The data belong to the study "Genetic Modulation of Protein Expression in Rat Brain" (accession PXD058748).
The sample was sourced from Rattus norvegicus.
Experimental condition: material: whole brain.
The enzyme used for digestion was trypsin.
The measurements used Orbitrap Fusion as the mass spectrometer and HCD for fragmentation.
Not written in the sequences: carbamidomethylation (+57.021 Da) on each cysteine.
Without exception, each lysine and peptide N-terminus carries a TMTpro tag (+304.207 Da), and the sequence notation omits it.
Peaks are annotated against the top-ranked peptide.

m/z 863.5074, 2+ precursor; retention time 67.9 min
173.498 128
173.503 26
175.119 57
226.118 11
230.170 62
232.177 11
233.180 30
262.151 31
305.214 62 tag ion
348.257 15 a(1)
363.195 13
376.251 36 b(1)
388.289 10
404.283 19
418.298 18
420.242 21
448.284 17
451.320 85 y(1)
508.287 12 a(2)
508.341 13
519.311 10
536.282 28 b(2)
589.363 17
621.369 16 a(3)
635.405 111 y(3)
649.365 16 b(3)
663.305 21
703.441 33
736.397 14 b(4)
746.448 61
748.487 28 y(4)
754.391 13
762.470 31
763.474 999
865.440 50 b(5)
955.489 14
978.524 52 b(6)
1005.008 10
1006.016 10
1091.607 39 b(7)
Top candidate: ACISEILPSK
Estimated confidence: 0.99
Other candidates: none close
Mods: only the fixed ones | Share of listed intensity explained: 25% | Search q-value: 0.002 | Protein match: Sorbin and SH3 domain containing 1 (Sorbs1, A0ABK0LDC1) | Location: 580-589 | Organism: Rattus norvegicus